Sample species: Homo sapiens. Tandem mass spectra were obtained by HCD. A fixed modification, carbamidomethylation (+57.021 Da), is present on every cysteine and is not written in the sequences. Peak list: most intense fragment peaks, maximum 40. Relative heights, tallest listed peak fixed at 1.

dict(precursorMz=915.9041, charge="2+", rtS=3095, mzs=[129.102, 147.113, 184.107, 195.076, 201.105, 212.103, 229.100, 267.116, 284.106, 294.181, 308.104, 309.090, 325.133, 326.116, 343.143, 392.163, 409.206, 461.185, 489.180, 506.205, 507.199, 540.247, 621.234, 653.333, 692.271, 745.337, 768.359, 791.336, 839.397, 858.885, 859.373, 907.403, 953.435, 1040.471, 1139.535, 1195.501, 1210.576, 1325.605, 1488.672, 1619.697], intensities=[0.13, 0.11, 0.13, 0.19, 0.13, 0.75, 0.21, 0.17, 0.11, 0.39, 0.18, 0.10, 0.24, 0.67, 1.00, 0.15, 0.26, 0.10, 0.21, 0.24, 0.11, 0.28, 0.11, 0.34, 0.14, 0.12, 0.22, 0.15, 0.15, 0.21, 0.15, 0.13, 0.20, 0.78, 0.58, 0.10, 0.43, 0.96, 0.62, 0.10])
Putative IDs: {"NPMYN(deam)AVSNADLMDFK": 0.99}
Mods: deamidation on N5 | Molecular formula: C79H119N19O27S2 | Precursor mass error: -1.5 ppm | Share of listed intensity explained: 89% | Bonds covered: 15 of 15 | Organism: Homo sapiens | Neutral mass: 1829.794 Da
What each peak is:
b3	343.143
y12	1325.605
y9	1040.471
b2	212.103
b3-NH3	326.116
y13	1488.672
y10	1139.535
y11	1210.576
y2	294.181
y5	653.333
y4	540.247
y3	409.206
b4	506.205
b3-H2O	325.133
y6	768.359
b4-NH3	489.180
int PM	229.100
y15++	858.885
y8	953.435
b2-NH3	195.076
b7	791.336
y7	839.397
int PMY	392.163
b6	692.271
a2	184.107
y1-H2O	129.102
int PM-CO	201.105
y1	147.113
b5	621.234
y14	1619.697